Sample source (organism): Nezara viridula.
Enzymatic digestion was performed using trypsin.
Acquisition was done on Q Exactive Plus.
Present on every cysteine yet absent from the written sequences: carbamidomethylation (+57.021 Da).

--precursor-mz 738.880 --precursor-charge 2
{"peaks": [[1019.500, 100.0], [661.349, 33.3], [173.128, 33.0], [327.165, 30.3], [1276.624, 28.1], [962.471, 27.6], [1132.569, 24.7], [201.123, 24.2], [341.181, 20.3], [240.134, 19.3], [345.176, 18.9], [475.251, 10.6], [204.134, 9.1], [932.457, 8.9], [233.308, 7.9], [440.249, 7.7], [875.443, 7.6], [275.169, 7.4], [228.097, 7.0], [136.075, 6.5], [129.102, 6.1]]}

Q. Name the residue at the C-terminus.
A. That is lysine (K).

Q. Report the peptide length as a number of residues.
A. Residues: 16.

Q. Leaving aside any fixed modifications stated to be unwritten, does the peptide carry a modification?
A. No, there is none to report.

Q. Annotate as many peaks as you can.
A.
204.134 y2 +GK
275.169 y3 +A
475.251 y5 +EA
661.349 y7 +SV
875.443 y9 +DV
962.471 y10 +S
1019.500 y11 +G
1132.569 y12 +I
1276.624 y14 +GS
201.123 b2 +VT
345.176 b4 +GS
129.102 y1-H2O
240.134 b3-H2O
327.165 b4-H2O
440.249 b5-H2O
173.128 a2

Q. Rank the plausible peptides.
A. VTGSIGSDVSVEAAGK, 0.99

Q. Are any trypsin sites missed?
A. The peptide contains none.

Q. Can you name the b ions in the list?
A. b2 and b4.

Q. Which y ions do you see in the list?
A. y2, y3, y5, y7, y9, y10, y11, y12 and y14.